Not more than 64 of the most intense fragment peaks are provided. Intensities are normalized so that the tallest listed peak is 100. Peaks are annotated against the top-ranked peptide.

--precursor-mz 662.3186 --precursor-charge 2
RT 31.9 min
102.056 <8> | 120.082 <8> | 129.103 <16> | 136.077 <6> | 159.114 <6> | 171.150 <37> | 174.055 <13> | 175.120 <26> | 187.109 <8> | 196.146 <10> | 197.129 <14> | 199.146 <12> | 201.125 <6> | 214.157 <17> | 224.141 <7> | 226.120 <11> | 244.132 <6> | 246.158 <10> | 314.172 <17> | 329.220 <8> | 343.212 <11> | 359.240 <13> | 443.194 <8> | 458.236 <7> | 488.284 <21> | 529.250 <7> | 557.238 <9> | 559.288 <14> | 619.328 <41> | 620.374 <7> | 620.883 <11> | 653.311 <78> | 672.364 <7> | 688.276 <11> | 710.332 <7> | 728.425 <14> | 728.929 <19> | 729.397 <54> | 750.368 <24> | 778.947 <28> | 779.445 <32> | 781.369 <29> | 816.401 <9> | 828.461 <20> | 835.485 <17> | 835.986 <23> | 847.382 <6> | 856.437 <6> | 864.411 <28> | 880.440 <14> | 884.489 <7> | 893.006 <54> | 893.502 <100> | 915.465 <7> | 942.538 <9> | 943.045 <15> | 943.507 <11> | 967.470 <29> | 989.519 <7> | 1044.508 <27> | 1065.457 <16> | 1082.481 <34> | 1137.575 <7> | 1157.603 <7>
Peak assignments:
175.120,y1 +R
246.158,y2 +A
359.240,y3 +L
488.284,y4 +E
619.328,y5 +M
1082.481,y8 +W(ox)NM(ox)
816.401,y7-CH4SO
1065.457,y8-NH3
224.141,b2-H2O
688.276,b5-NH3
214.157,a2
653.311,parent-H2O^2+
314.172,internal ELA
102.056,imm. E
Proposed peptide: QLW(ox)NM(ox)MELAR (possible, 60%); alternatively QLWNM(ox)M(ox)ELAR (possible, 40%)
From protein: succinate dehydrogenase (DEACI_2530, A0A8S0X5Q6)
Position in protein: 504-513
Protein's organism: Acididesulfobacillus acetoxydans
Further peaks fit a co-eluting peptide: VSGLSVAEMFQR, charge 2, m/z 662.35; its peaks: b2 187.109, b3 244.132, y5 710.332, y6 781.369, y7 880.440, y8 967.470, y10 1137.575

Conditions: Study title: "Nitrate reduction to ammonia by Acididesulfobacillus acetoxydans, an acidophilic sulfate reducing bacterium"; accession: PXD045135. The sample was prepared from Acididesulfobacillus acetoxydans. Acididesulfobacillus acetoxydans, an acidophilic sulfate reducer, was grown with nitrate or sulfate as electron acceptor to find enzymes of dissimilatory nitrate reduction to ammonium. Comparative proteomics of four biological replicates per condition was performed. The sample was digested using trypsin. The peptide ions were fragmented by HCD; the mass spectrometer was Orbitrap Exploris 480.